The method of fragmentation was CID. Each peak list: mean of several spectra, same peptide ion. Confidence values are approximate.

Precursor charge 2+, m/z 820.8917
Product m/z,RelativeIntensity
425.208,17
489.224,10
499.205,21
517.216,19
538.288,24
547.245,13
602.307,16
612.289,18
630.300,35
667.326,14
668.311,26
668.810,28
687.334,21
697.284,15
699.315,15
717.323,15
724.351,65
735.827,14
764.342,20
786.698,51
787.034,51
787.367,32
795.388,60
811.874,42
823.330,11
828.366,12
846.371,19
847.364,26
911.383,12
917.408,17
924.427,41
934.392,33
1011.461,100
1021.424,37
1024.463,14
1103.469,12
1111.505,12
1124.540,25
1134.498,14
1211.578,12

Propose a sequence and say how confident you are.
IGGDSSLSEAGELYSR 99%

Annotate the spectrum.
425.208  y3
538.288  y4
667.326  y5
724.351  y6
795.388  y7
924.427  y8
1011.461  y9
1124.540  y10
1211.578  y11
735.827  y14++
764.342  y15++
517.216  b6
630.300  b7
717.323  b8
846.371  b9
917.408  b10
1103.469  b12
499.205  b6-H2O
612.289  b7-H2O
699.315  b8-H2O
828.366  b9-H2O
489.224  a6
602.307  a7
811.874  parent-H2O++

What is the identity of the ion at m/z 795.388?
Ion y7 is the peak at m/z 795.388: the last 7 residues (AGELYSR), charge 1+.

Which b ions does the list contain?
b6, b7, b8, b9, b10 and b12.